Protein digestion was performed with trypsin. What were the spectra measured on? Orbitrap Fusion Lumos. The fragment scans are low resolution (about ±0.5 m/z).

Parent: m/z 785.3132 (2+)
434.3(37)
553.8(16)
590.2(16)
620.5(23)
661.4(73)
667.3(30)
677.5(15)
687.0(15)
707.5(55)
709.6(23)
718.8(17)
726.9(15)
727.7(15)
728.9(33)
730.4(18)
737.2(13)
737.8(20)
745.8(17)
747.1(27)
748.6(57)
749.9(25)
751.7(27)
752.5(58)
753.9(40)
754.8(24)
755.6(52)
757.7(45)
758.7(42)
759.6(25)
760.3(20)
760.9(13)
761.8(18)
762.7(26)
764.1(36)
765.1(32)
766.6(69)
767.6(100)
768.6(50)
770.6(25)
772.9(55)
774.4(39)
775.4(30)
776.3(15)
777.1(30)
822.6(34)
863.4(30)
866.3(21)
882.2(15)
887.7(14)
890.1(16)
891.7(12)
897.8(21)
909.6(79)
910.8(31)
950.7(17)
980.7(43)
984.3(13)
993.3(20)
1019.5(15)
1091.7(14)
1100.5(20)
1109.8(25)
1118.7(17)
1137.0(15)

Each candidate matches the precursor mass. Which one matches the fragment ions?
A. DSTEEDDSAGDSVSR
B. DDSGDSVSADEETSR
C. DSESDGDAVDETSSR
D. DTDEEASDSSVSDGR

D, peptide DTDEEASDSSVSDGR. Matched b and y ions by option: 5 for A, 2 for B, 2 for C and 14 for D.

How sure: near certain
Peak labels:
434.3,y(4)
590.2,b(5)
620.5,y(6)
661.4,b(6)
677.5,y(13)++
707.5,y(7)
730.4,b(7)-H2O
748.6,b(7)
822.6,y(8)
863.4,b(8)
909.6,y(9)
910.8,y(9) 13C
980.7,y(10)
1019.5,b(10)-H2O
1091.7,y(11)-H2O
1109.8,y(11)
1118.7,b(11)-H2O